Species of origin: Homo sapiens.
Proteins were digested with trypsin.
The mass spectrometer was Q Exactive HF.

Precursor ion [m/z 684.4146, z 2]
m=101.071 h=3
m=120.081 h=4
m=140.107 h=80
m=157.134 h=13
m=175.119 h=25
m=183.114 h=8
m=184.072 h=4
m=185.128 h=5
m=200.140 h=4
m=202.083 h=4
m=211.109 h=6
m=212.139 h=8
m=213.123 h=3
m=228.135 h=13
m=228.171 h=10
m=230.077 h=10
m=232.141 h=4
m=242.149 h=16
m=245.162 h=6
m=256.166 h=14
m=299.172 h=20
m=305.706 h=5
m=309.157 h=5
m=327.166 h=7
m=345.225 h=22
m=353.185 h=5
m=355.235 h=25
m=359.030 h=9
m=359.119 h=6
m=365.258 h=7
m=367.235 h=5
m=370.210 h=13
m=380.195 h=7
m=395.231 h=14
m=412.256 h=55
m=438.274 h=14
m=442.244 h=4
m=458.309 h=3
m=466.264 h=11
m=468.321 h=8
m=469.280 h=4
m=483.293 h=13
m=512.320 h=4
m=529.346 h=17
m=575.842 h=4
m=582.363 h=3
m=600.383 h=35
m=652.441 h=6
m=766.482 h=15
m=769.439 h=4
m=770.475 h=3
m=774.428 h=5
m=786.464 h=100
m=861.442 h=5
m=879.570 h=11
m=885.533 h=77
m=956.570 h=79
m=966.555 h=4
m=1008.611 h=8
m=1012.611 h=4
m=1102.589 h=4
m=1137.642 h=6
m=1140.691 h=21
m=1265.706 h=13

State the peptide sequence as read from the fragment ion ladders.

The precursor ion (m/z 684.4146, charge 2+) has a neutral mass of 1366.815 Da.

y series, read from the C-terminus, starting from water plus a proton (19.018):
y1 175.119: +156.101 = R
y3 345.225: +170.106 = a gap, perhaps A + V, or G + L/I
y? 529.346: +184.121 = a gap, perhaps A + L/I
y? 600.383: +71.037 = A
y? 786.464: +186.081 = W
y? 885.533: +99.069 = V
y? 956.570: +71.037 = A
y? 1140.691: +184.121 = a gap, perhaps A + L/I
Gap from the last y ion to MH+: 227.13 = a gap, perhaps A + R, or L/I + N, or Q + V

The b ions, taken from the N-terminus, build up from a proton (1.007):
b2 228.135: +227.128 = a gap, perhaps A + R, or L/I + N, or Q + V
b? 412.256: +184.121 = a gap, perhaps A + L/I
b? 483.293: +71.037 = A
b? 582.363: +99.070 = V

Sequence with mass gaps: [gap 227.128][gap 184.121]AVWA[gap 184.121][gap 170.106]R.

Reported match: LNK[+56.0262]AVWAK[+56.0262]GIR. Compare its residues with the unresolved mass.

227.128 = LN (calculated 227.127)
184.121 = K[+56.0262] (calculated 184.121)
184.121 = K[+56.0262] (calculated 184.121)
170.106 = GI (calculated 170.106)
Peptide mass: 1366.809 Da (calculated).

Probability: 0.90
Interpreted peaks: 175.119 is y1, 345.225 is y3, 529.346 is y4, 600.383 is y5, 786.464 is y6, 885.533 is y7, 956.570 is y8, 1140.691 is y9, 228.135 is b2, 412.256 is b3, 483.293 is b4, 582.363 is b5, 512.320 is y4-NH3, 769.439 is y6-NH3, 211.109 is b2-NH3, 395.231 is b3-NH3, 466.264 is b4-NH3, 200.140 is a2, 228.171 is K[+56.0262]A-CO internal, 242.149 is K[+56.0262]G internal, 256.166 is K[+56.0262]A internal, 299.172 is NK[+56.0262] internal, 355.235 is K[+56.0262]AV internal, 370.210 is NK[+56.0262]A internal, 442.244 is WAK[+56.0262] internal, 469.280 is NK[+56.0262]AV internal